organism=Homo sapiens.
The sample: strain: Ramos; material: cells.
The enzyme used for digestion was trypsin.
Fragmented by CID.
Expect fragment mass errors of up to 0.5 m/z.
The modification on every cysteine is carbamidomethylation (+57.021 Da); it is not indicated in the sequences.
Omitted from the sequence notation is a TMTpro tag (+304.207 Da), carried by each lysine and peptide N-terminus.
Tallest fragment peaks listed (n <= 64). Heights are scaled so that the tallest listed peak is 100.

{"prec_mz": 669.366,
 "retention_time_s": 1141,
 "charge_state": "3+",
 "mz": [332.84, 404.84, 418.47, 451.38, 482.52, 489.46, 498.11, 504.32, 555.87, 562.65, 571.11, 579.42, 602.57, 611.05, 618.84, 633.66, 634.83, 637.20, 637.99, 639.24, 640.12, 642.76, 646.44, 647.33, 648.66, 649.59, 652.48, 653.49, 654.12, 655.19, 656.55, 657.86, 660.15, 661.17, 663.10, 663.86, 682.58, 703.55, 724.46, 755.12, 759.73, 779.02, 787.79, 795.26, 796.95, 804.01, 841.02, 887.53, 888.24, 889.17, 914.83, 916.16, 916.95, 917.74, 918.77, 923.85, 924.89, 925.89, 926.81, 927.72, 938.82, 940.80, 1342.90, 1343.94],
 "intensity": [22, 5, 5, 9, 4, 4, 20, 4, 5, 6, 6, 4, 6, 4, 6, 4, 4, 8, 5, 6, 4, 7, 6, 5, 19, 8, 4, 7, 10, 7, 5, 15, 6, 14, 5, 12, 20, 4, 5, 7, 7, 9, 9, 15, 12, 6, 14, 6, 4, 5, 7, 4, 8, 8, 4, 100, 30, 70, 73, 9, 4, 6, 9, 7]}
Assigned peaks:
451.38  y1
332.84  y3²⁺
562.65  y8²⁺
795.26  y13²⁺
418.47  b1
489.46  b2
652.48  b3
1342.90  b11
646.44  y3-H2O
498.11  y7²⁺ or b7-H2O²⁺
1343.94  b11 M+1
Peptide candidates:
* LAYSGSESGADGRK, probable
PTMs: only the fixed ones
Formula: C73[13C]14H142N20[15N]4O29
Theoretical neutral mass: 2005.0726 Da
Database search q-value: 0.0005
Protein's organism: Homo sapiens